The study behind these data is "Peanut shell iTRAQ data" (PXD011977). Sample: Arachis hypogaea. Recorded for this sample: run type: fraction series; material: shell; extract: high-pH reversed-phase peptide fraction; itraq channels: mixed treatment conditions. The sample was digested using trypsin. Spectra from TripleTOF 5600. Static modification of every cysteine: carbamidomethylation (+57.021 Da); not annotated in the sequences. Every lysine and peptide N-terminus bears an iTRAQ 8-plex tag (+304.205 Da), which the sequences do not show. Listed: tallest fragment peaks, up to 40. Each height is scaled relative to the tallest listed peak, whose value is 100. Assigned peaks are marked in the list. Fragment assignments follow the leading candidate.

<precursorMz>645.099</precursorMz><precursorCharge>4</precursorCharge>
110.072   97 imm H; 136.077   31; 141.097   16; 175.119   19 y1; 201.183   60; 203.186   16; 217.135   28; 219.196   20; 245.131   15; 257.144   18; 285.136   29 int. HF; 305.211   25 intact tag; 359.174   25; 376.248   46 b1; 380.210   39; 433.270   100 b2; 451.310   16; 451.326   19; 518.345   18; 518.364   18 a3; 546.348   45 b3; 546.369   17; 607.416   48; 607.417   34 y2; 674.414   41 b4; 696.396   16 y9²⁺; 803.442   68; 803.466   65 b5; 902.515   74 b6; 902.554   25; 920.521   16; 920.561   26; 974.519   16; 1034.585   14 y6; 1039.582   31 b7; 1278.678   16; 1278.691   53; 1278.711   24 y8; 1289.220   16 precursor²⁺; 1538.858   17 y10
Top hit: AGIQEVHFLPFNPTDKR
ID confidence: 99%
Modifications: only the fixed ones | Chemical formula: C104[13C]14H185N31[15N]2O31 | Theoretical neutral mass: 2576.4325 Da | Matched intensity: 54% | Neutral mass: 2576.367 Da | Order not fixed by the main ion series: P10-F11, N12-D15